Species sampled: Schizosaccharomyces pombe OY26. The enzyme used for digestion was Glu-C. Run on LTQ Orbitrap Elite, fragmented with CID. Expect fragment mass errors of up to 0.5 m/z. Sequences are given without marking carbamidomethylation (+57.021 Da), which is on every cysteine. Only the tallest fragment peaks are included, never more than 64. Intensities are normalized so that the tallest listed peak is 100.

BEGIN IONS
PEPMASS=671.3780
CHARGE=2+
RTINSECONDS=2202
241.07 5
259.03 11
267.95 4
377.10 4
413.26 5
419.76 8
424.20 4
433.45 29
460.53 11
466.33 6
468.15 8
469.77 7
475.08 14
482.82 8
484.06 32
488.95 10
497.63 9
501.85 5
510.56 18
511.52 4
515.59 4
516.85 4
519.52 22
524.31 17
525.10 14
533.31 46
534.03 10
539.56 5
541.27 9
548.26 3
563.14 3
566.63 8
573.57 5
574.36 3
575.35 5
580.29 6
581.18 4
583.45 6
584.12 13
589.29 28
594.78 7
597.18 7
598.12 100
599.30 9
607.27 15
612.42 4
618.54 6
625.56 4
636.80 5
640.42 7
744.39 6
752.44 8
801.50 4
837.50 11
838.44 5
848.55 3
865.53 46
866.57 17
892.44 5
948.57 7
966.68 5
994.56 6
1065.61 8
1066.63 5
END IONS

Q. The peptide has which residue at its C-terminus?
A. E, that is, glutamate.

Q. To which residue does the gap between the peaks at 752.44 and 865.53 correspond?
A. The residue mass of leucine or isoleucine (L/I) is 113.08, which matches the gap of 113.09.

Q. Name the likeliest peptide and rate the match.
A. RKKAGGPGITVEE, probability 0.99

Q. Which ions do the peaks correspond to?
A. 259.03 (y2-H2O+) | 413.26 (b3+) | 433.45 (b9++) | 466.33 (b4-H2O+) | 484.06 (b4+ or b10++) | 524.31 (b5-NH3+) | 533.31 (b11++) | 541.27 (b5+) | 580.29 (b6-H2O+) | 598.12 (b6+ or b12++) | 744.39 (y7+) | 752.44 (b8+) | 837.50 (a9+) | 848.55 (b9-NH3+) | 865.53 (b9+) | 866.57 (b9+ isotope) | 948.57 (b10-H2O+) | 966.68 (b10+) | 1065.61 (b11+) | 1066.63 (b11+ isotope)

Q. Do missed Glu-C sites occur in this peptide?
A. Yes, 1: after E12.

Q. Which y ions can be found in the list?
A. y7.

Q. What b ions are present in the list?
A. b3, b5, b8, b9, b10 and b11.